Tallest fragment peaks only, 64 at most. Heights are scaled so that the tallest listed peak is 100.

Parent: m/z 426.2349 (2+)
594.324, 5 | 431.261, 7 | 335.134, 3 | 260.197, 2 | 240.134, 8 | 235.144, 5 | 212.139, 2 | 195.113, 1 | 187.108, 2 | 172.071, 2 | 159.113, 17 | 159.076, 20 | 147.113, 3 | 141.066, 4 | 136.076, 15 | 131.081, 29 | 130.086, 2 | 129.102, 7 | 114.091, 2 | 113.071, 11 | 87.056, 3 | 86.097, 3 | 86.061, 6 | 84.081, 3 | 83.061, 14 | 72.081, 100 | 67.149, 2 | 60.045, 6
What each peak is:
m/z 72.081: immonium V
m/z 131.081: a2
m/z 159.076: b2
m/z 159.113: internal SV-CO
m/z 136.076: immonium Y
m/z 240.134: b3-H2O
m/z 129.102: y1-H2O
m/z 431.261: y4
m/z 60.045: immonium S
m/z 594.324: y5
m/z 141.066: b2-H2O
m/z 335.134: internal YGN
m/z 147.113: y1
m/z 84.081: immonium K-NH3
m/z 86.097: immonium L/I
m/z 87.056: immonium N
m/z 260.197: y2
m/z 130.086: y1-NH3
m/z 187.108: internal SV
m/z 172.071: internal GN
Peptide call: ASVYGNLK
Confidence in the match: 99%
Monoisotopic mass: 850.4549 Da
Precursor mass error: +0.4 ppm
Explained intensity: 85%
Cleavages seen: 5 of 7
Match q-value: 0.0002
Order not fixed by the main ion series: A1-S2, G5-N6

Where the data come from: Organism of origin: Priestia megaterium NBRC 15308 = ATCC 14581. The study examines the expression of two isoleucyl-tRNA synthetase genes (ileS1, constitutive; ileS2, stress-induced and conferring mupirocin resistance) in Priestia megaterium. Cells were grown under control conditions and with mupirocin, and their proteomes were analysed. Conditions of this sample: strain: NBRC 15308 (ATCC 14581). Proteins were proteolysed with trypsin. Instrument | Q Exactive.